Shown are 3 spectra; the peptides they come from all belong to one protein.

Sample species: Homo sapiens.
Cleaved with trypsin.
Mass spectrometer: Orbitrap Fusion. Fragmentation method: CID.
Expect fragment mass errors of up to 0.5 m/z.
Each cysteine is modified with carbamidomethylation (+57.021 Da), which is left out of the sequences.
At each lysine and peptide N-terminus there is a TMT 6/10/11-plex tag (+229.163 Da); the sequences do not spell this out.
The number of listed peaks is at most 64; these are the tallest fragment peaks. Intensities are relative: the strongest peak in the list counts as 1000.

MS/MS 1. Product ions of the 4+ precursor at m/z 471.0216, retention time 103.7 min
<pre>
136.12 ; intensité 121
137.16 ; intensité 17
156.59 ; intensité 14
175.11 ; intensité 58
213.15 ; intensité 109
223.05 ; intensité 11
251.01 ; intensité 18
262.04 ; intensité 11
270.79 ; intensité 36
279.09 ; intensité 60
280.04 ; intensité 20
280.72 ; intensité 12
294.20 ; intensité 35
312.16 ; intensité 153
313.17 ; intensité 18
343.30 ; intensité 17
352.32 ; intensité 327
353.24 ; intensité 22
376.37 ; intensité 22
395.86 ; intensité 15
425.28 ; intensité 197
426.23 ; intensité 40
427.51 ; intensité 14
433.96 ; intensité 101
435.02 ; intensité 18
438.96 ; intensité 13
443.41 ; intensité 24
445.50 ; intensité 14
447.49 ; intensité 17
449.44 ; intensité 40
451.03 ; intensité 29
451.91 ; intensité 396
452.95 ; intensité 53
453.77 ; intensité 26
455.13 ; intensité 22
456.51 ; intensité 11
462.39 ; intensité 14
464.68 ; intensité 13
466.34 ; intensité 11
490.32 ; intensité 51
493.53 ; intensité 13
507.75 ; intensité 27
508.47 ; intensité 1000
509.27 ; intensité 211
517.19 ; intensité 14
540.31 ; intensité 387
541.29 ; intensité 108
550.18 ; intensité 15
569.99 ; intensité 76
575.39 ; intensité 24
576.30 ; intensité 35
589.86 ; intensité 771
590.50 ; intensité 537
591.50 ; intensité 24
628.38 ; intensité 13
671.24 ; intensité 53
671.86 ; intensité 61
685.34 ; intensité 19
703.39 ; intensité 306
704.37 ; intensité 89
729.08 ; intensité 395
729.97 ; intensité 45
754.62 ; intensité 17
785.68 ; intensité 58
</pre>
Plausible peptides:
* KLSDLYYDIHR (99%)
Identified fragments: b5++ = 508.47, b6++ = 589.86, b4++ = 451.91, b8++ = 729.08, y4 = 540.31, y5++ = 352.32, y5 = 703.39, y3 = 425.28, y2 = 312.16, Imm-Y = 136.12, y3++ = 213.15, y4 isotope = 541.29, y6++ = 433.96, y5 isotope = 704.37, b9++ = 785.68, y1 = 175.11, y7++ = 490.32, y3 isotope = 426.23, y4++ = 270.79

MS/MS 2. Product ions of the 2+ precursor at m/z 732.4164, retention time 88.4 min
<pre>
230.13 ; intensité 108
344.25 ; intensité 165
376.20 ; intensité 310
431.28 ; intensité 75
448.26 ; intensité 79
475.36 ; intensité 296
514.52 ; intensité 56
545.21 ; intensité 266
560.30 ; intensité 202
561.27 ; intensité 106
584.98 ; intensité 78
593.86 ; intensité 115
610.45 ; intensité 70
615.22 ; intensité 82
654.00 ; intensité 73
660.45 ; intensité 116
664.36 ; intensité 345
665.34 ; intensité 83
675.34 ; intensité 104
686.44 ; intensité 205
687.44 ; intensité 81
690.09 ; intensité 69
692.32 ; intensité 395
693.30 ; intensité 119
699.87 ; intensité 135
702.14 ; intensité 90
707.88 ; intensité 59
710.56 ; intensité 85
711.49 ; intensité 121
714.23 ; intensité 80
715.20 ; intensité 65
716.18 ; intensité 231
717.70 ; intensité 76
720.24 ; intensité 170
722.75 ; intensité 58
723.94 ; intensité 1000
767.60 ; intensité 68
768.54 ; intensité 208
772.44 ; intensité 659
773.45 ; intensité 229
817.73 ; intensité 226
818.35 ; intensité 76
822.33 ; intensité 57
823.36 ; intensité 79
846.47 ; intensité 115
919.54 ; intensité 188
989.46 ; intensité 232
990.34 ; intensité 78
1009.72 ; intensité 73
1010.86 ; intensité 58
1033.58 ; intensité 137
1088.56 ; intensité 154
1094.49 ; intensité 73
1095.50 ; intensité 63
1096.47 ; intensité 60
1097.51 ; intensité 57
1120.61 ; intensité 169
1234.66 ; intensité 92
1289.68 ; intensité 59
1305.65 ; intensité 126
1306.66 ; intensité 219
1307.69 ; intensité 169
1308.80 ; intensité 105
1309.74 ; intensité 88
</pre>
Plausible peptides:
* NSNFPAEVK (99%)
Identified fragments: y5 = 772.44, b4 = 692.32, a4 = 664.36, y1 = 376.20, y2 = 475.36, b3 = 545.21, b7 = 989.46, y5 isotope = 773.45, y6 = 919.54, y8 = 1120.61, b1 = 344.25, b8 = 1088.56, y7 = 1033.58, b4 isotope = 693.30, y4 or b4-NH3 = 675.34, b7 isotope = 990.34, b2 = 431.28

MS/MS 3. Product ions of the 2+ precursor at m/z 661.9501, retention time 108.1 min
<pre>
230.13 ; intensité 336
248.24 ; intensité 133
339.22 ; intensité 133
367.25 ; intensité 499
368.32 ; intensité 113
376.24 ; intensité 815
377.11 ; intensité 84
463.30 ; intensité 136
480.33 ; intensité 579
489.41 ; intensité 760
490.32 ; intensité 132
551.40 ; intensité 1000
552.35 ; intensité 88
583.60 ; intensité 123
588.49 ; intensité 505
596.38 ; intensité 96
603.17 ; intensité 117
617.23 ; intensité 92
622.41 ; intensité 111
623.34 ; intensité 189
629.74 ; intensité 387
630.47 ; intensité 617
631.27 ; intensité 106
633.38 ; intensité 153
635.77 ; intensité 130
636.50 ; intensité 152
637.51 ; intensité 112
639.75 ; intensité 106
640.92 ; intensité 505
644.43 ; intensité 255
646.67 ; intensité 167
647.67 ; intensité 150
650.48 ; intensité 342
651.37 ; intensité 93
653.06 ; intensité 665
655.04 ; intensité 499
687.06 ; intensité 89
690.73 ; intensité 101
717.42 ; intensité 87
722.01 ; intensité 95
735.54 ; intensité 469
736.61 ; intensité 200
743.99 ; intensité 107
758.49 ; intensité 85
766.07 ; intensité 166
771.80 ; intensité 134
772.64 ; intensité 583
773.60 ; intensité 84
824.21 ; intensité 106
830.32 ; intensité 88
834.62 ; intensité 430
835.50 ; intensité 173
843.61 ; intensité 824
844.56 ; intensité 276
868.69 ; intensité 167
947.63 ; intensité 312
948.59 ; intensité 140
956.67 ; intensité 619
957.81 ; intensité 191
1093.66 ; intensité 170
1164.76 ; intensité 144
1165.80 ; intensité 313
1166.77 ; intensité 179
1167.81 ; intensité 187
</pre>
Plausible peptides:
* HLALAVLK (99%)
Identified fragments: b3 = 551.40, y6 = 843.61, y1 = 376.24, y2 = 489.41, p-H2O++ = 653.06, y7 = 956.67, y5 = 772.64, b2 = 480.33, y3 = 588.49, b1 = 367.25, b5 = 735.54, b6 = 834.62, b7 = 947.63, y6 isotope = 844.56, b5 isotope = 736.61, y7 isotope = 957.81, b6 isotope = 835.50, a4 = 636.50, b7 isotope = 948.59, a1 = 339.22, y2 isotope = 490.32, b1 isotope = 368.32, b3 isotope = 552.35, b5-H2O = 717.42, y5 isotope = 773.60, y1 isotope = 377.11

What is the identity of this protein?
Dedicator of cytokinesis protein 10 (DOCK10, Q96BY6).